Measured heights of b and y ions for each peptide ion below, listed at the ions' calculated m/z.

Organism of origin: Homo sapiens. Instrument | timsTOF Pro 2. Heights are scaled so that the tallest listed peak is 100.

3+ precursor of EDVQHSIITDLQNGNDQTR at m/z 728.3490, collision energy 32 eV
404.23 33 y3
512.26 42 b9^2+
519.25 42 y4
523.25 36 y9^2+
569.77 85 b10^2+
609.26 49 b5
633.30 21 y5
690.32 49 y6
690.34 28 b12^2+
696.29 61 b6
775.88 56 b14^2+
804.36 100 y7
809.38 27 b7
922.46 18 b8
932.42 64 y8
969.99 30 y17^2+
1023.51 20 b9
1138.54 35 b10
1251.62 21 b11
1261.58 26 y11
1379.68 15 b12
1493.72 26 b13

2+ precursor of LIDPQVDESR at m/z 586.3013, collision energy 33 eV
262.15 37 y2
342.20 41 b3
391.19 46 y3
506.22 42 y4
605.29 30 y5
733.35 33 y6
830.40 100 y7
945.43 32 y8

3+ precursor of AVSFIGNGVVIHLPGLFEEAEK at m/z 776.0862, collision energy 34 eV
405.21 40 b4
904.98 90 y17^2+
944.52 84 b10
961.52 35 y18^2+
1019.50 100 y9
1078.57 63 y20^2+
1132.59 46 y10

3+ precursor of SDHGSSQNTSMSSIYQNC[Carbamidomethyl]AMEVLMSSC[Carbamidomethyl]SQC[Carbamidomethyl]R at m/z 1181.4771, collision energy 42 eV
550.24 8 y4
797.30 76 y6
884.33 59 y7
1015.38 36 y8
1207.99 100 b22^2+
1373.56 83 b25^2+

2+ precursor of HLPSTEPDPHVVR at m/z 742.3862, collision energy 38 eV
251.15 24 b2
435.24 16 b4
536.28 16 b5
607.37 100 y5
665.33 9 b6
722.39 13 y6
819.45 12 y7
877.41 18 b8
948.49 16 y8
1049.54 11 y9
1136.57 3 y10
1233.62 62 y11
1309.65 27 b12

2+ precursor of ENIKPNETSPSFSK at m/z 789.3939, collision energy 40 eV
244.09 49 b2
357.18 63 b3
381.21 57 y3
468.25 42 y4
485.27 63 b4
565.30 84 y5
652.33 32 y6
696.37 45 b6
753.38 23 y7
882.42 48 y8
926.46 26 b8
996.46 26 y9
1013.49 83 b9
1093.52 100 y10
1221.61 47 y11
1334.70 44 y12
1344.64 38 b12

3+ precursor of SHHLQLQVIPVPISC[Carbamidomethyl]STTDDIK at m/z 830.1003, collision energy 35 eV
362.16 31 b3
422.72 41 b7^2+
472.26 100 b8^2+
490.25 31 y4
528.80 53 b9^2+
577.33 67 b10^2+
603.30 13 b5
618.79 48 y11^2+
626.86 25 b11^2+
675.39 37 b12^2+
692.35 18 y6
716.38 36 b6
716.85 36 y13^2+
773.40 26 y14^2+
779.38 37 y7
844.44 6 b7
939.41 26 y8
943.50 26 y17^2+
943.51 32 b8
1026.44 41 y9
1056.59 39 b9
1057.54 4 b19^2+
1139.52 26 y10
1153.65 15 b10
1236.58 50 y11
1252.72 32 b11
1335.65 12 y12
1432.70 19 y13

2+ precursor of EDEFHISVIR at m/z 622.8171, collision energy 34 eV
245.08 18 b2
374.12 14 b3
387.27 28 y3
474.30 100 y4
521.19 24 b4
587.39 56 y5
658.25 26 b5
724.45 85 y6
771.33 17 b6
858.36 32 b7
871.51 14 y7
957.43 15 b8
1000.56 13 y8
1070.52 18 b9
1115.58 5 y9

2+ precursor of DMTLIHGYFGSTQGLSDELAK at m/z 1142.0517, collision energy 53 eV
348.12 85 b3
460.28 63 y4
461.21 65 b4
574.29 89 b5
575.30 57 y5
662.34 45 y6
711.35 25 b6
832.44 31 y8
931.43 74 b8
960.50 44 y9
1061.55 48 y10
1078.50 43 b9
1148.58 13 y11
1205.60 74 y12
1222.56 100 b11

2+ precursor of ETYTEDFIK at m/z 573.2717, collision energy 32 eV
407.27 39 y3
522.29 77 y4
651.33 58 y5
752.38 50 y6
915.45 39 y7
1016.49 100 y8

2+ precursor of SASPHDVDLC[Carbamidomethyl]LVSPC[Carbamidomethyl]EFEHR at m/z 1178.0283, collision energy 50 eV
588.29 99 y4
694.32 34 b7
809.34 44 b8
1061.45 100 y8
1082.46 20 b10

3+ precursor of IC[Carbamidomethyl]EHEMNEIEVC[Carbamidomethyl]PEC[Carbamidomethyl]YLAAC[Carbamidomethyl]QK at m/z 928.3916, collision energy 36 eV
427.22 52 y7^2+
435.20 30 y3
506.24 46 y4
577.28 50 y5
620.28 100 y10^2+
643.26 91 b10^2+
690.36 55 y6
700.29 67 y11^2+
853.42 54 y7
1043.39 49 b8
1239.55 36 y10
1285.52 24 b10
1544.62 48 b12